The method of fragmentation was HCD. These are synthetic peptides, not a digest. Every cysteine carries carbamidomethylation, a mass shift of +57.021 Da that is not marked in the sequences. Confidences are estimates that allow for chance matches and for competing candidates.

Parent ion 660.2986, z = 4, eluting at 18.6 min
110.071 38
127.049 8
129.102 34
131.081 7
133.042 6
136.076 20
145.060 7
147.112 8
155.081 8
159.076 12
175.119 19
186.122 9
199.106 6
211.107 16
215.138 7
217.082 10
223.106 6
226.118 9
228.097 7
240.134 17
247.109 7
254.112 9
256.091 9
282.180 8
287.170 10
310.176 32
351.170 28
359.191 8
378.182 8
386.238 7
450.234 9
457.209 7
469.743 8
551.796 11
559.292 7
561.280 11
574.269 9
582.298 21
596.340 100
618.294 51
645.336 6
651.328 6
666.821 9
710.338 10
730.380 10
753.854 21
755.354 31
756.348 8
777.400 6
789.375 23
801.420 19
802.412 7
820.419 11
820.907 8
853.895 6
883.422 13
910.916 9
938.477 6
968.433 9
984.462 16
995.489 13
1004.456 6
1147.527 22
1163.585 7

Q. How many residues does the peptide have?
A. 27 residues in total.

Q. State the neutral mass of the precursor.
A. 2637.165 Da, where the mass equals 4 times (m/z − 1.00728).

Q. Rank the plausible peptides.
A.
#1 GSLTGSEADNEASSGKYTQHGGGNASR [confident]

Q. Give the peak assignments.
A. y(1) at 175.119; y(6) at 561.280; y(7) at 618.294; y(8) at 755.354; y(8)^2 at 378.182; y(9) at 883.422; y(10) at 984.462; y(11) at 1147.527; y(11)^2 at 574.269; y(13)^2 at 666.821; y(14)^2 at 710.338; y(15)^2 at 753.854; y(16)^2 at 789.375; y(17)^2 at 853.895; y(18)^2 at 910.916; y(19)^2 at 968.433; b(2) at 145.060; b(4) at 359.191; b(2)-H2O at 127.049; b(3)-H2O at 240.134; internal TG-CO at 131.081; internal TG at 159.076; internal GK at 186.122; internal LT at 215.138; internal SE at 217.082; internal GKYT at 450.234; Imm-H at 110.071; Imm-Y at 136.076

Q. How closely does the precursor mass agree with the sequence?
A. Compared with the calculated m/z (660.2986), the error amounts to +0.1 ppm.

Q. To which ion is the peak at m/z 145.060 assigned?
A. The m/z 145.060 peak is b(2), meaning the first 2 residues (GS), charge 1+.